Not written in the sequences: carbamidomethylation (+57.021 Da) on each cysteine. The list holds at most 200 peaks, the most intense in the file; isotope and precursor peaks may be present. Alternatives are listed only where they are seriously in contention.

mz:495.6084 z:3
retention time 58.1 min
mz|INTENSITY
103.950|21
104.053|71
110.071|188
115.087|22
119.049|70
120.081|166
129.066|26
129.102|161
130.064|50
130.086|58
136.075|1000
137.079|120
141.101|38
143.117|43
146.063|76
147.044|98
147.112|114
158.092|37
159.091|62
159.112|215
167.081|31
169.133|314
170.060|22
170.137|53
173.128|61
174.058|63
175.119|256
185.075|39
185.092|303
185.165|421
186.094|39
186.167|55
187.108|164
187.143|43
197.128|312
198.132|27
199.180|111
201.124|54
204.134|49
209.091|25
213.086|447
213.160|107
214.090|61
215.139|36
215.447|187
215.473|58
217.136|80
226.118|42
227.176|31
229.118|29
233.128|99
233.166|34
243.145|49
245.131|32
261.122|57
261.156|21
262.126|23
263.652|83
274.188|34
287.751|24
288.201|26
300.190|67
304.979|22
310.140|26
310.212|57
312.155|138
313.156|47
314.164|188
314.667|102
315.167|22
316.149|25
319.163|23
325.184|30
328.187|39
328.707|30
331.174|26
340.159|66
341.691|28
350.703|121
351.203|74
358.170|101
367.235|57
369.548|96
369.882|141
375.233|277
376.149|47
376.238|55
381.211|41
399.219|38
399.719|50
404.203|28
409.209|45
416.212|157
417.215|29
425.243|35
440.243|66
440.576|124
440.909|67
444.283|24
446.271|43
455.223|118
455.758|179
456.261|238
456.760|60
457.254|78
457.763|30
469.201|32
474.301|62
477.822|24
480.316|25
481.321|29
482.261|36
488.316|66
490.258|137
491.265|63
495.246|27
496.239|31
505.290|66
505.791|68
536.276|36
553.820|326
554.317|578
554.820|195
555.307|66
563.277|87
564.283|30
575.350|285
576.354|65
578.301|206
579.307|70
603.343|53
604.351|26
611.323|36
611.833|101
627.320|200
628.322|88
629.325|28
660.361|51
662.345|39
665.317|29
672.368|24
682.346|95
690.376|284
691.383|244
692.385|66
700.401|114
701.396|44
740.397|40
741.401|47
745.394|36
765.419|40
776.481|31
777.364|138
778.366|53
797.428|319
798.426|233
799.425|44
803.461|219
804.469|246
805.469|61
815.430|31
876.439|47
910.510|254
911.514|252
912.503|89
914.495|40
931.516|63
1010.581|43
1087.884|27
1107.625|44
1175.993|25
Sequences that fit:
  NKDPVQLDSLSIR - 0.99
Mods: none; Calculated mass: 1483.7995 Da; Backbone bonds with an ion: 11 of 12; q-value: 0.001; Order not shown by the fragments: N1-K2
Fragment annotation:
- y1, 175.119
- y2, 288.201
- y3, 375.233
- y4, 488.316
- y5, 575.350
- y6, 690.376
- y7, 803.461
- y8, 931.516
- b2, 243.145
- b3, 358.170
- b4, 455.223
- b6, 682.346
- y1-17, 158.092
- y6-18, 672.368
- y8-17, 914.495
- y8-18^2+, 457.254
- b2-17, 226.118
- b3-18, 340.159
- b5-18, 536.276
- b6-17, 665.317
- y3 iso1, 376.238
- y5 iso1, 576.354
- y6 iso1, 691.383
- y6 iso2, 692.385

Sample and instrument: Enzymatic digestion was performed using trypsin. These are HCD spectra acquired on Q Exactive HF-X.